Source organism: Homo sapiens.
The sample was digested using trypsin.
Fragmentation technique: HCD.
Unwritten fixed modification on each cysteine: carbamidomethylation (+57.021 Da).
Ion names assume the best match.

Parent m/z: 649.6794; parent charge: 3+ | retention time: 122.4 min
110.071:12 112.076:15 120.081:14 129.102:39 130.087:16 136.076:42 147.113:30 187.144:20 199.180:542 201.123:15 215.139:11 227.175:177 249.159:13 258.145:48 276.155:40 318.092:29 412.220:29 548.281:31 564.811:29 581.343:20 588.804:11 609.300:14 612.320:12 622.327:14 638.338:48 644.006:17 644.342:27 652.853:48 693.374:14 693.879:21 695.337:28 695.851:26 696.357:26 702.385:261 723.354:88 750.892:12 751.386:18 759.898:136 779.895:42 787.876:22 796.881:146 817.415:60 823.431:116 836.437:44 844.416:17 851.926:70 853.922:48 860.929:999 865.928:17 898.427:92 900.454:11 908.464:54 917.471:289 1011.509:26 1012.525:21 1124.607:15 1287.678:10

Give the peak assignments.
y1-H2O+ 129.102, y1-NH3+ 130.087, imm(Y) 136.076, y1+ 147.113, a2+ 199.180, internal-LS 201.123, b2+ 227.175, y2-H2O+ 258.145, y2+ 276.155, internal-SDD 318.092, y6++ 412.220, internal-IRDY 548.281, precursor-NH3+++ 644.006, precursor-NH3+++ iso1 644.342, y10++ 652.853, y11-H2O++ 693.374, y11-NH3++ 693.879, y11++ 702.385, y12-H2O++ 750.892, y12-NH3++ 751.386, y12++ 759.898, y13++ 817.415, y6+ 823.431, b14++ 836.437, y14-H2O++ 851.926, y14++ 860.929, y15-H2O++ 908.464, y15++ 917.471

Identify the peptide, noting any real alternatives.
ILSDDVPIRDYRIDEK
Chance of being right: 99%

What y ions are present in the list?
y1, y2, y6, y10, y11, y12, y13, y14 and y15.